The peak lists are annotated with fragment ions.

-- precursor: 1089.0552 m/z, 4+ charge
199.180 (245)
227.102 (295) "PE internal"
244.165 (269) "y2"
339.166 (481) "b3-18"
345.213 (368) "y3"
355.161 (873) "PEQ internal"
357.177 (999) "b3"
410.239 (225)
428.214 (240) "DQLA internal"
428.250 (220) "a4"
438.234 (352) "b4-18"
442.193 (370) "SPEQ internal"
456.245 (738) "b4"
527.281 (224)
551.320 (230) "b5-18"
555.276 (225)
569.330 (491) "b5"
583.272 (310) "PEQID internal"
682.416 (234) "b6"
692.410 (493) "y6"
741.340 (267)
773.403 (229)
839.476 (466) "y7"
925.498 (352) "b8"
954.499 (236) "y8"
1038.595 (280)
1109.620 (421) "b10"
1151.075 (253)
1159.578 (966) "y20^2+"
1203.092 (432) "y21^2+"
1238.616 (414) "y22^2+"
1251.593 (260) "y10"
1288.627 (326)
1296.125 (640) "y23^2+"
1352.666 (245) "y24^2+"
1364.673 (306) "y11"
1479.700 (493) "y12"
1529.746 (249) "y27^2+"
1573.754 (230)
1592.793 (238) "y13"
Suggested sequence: ELNVIIDQLAVSPEQIDASPDSLEALIDLC[Carbamidomethyl]HDFPHLTPK
Assignment confidence: 0.99
Competing matches: n/a
Calculated monoisotopic mass: 4352.1886 Da
Matched intensity: 84%
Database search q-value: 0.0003
Protein: Condensin complex subunit 1 (YCS4, Q06156)
Taxon: Saccharomyces cerevisiae
Stretches of unproven order: E1-N3, D7-Q8, L9-A10, V11-S12, P13-Q15, P20-L26, C30-H31, P34-L36, P38-K39

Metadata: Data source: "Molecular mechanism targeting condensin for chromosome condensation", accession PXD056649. The sample was obtained from Saccharomyces cerevisiae. Conditions of this sample: material: recombinant full-length Sgo1 with condensin holo-complex; treatment: BS3 crosslinking; extract: gel band, GluC then trypsin digest. Cleavage enzyme: trypsin. The peptides were measured on Orbitrap Fusion Lumos.